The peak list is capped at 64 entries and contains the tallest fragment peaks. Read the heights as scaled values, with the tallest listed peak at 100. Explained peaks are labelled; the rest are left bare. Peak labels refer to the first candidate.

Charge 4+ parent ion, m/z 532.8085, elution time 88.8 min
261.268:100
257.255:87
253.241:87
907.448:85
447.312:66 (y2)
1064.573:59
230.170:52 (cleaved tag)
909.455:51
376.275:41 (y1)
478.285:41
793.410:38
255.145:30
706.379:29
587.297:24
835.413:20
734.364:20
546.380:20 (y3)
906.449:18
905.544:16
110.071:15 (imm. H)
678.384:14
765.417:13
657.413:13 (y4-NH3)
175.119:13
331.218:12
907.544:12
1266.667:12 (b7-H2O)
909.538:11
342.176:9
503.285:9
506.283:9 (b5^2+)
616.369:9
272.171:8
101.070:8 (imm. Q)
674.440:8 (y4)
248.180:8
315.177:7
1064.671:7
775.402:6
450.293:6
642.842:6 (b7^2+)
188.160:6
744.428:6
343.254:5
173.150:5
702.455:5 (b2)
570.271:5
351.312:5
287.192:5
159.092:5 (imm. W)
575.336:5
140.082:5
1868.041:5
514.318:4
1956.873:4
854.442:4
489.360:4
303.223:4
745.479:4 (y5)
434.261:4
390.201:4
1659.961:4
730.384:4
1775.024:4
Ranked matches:
  [+229.1629]-K[+229.1629]DHGDWSVAQVAK[+229.1629], probability 0.99
Formula: C87[13C]12H157N22[15N]3O26; Error: +0.2 ppm; Share of listed intensity explained: 22%; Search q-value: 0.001
Likely interfering peptide: [+229.1629]-TFPMSPR (2+, m/z 532.79): 175.119 y1, 272.171 y2, 478.285 b2, 575.336 b3, 587.297 y5, 706.379 b4, 734.364 y6, 793.410 b5

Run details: Biological source: Mytilus galloprovincialis. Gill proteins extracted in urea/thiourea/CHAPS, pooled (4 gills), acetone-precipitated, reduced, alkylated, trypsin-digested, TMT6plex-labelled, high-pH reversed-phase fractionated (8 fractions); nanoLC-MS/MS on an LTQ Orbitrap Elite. Sample details: run type: fraction series; material: gills; mixed conditions: control, solvent control (acetone) and TDCPP 10 µg/L at 7 and 28 days; extract: high pH reversed-phase peptide fraction; fraction: fraction 7. Protease for the digest: trypsin. Note that the instrument was LTQ Orbitrap Elite.